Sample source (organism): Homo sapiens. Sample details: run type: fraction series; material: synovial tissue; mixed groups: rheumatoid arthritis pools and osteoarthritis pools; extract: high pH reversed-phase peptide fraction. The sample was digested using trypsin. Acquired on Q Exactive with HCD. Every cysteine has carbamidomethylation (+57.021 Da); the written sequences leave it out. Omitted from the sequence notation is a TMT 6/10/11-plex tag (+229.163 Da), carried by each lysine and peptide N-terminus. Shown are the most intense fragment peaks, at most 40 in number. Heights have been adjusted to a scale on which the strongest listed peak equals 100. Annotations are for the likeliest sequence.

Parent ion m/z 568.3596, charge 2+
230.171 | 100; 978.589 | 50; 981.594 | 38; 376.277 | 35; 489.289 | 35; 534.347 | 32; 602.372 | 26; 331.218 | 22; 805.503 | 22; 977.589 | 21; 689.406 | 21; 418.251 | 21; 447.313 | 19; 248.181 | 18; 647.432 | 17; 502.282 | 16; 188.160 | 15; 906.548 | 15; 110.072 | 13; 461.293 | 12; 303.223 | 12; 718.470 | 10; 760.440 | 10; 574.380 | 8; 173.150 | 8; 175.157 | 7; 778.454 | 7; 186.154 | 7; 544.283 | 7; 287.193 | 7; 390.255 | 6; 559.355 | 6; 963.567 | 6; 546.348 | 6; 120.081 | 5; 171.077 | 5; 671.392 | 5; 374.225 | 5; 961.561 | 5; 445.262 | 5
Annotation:
230.17,tag ion
303.22,a1
331.22,b1
376.28,y1
390.26,a2
418.25,b2
447.31,y2
461.29,a3
489.29,b3
534.35,y3
559.36,p-18^2
574.38,a4
602.37,b4
647.43,y4
671.39,b5-18
689.41,b5
718.47,y5
760.44,b6
805.50,y6
Best candidate: TSALSAK
Est. probability: 99%
Mods: only the fixed ones | Elemental formula: C44[13C]8H92N10[15N]2O15 | Bond coverage: 6 of 6 | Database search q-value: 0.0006 | Neutral mass: 1134.705 Da | Order not fixed by the main ion series: none